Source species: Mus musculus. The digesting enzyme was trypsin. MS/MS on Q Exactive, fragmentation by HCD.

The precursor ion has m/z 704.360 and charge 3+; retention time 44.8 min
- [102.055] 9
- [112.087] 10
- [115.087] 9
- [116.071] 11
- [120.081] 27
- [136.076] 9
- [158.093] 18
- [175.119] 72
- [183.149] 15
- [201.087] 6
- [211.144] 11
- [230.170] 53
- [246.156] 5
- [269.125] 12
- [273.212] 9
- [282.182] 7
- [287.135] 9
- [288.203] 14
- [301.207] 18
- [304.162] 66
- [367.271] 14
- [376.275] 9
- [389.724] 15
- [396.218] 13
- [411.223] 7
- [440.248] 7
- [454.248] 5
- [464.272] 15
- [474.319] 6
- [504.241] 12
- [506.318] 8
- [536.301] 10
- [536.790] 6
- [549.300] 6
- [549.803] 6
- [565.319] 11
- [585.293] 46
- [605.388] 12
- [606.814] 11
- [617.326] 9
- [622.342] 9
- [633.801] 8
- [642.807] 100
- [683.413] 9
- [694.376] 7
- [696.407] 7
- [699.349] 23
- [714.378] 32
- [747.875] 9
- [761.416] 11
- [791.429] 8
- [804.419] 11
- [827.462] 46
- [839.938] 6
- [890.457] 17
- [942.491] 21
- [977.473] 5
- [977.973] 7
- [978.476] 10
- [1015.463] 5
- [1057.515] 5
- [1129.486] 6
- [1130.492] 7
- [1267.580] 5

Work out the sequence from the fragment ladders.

The precursor is at m/z 704.360, its charge is 3+, and its neutral mass is 2110.058 Da.

y-ion ladder, read starting at the C-terminus, from H2O plus a proton (19.018):
y1 175.119: +156.101 = R
y2 304.162: +129.043 = a gap consistent with E
y4 504.241: +200.079 = a gap that could be A + E
y5 617.326: +113.085 = L/I
y6 714.378: +97.052 = P
y7 827.462: +113.084 = L/I
y8 942.491: +115.029 = D
y9 1057.515: +115.024 = D
Interval from the last y ion to the full peptide (MH+): 1053.55 = an unresolved gap

b ladder, read from the N-terminal end, beginning with a proton (1.007):
b1 301.207: +300.200 = A with the terminal +229.16
b2 464.272: +163.065 = Y
b3 565.319: +101.047 = T
b4 622.342: +57.023 = G

Joining the ladders at b 622.342 and y 1057.515: 432.22 = an unresolved gap

That gives (+229.16)-AYTG[432.22 Da]DDLPL[200.079 Da][129.043 Da]R; these steps do not settle the rest. Each L may be isoleucine.

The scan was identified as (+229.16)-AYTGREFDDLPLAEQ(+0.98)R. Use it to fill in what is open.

Gap 432.22 -> REF (432.212)
Gap 200.079 -> AE (200.080)
Gap 129.043 -> Q(+0.98) (129.043)
Whole peptide: calculated 2110.053 Da, measured 2110.058.

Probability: 99%
Fragment matches:
| m/z | ion |
|---|---|
| 642.807 | b9²⁺ |
| 175.119 | y1 |
| 304.162 | y2 |
| 230.170 | intact tag |
| 827.462 | y7 |
| 585.293 | b8²⁺ |
| 714.378 | y6 |
| 120.081 | imm F |
| 699.349 | b10²⁺ |
| 942.491 | y8 |
| 158.093 | y1-NH3 |
| 301.207 | b1 |
| 890.457 | b6-NH3 |
| 464.272 | b2 |
| 389.724 | b5²⁺ |
| 183.149 | LP-CO internal |
| 504.241 | y4 |
| 211.144 | LP internal |
| 804.419 | b12²⁺ |
| 761.416 | b5-NH3 |
| 565.319 | b3 |
| 112.087 | imm R-NH3 |
| 102.055 | imm E |
| 617.326 | y5 |
| 747.875 | b11²⁺ |
| 287.135 | y2-NH3 |
| 136.076 | imm Y |
| 273.212 | a1 |
| 622.342 | b4 |
| 633.801 | b9-H2O²⁺ |
| 282.182 | PLA internal |
| 411.223 | PLAE internal |
| 201.087 | AE internal |
| 839.938 | b13²⁺ |
| 1267.580 | b9-NH3 |
| 1057.515 | y9 |
| 454.248 | b6²⁺ |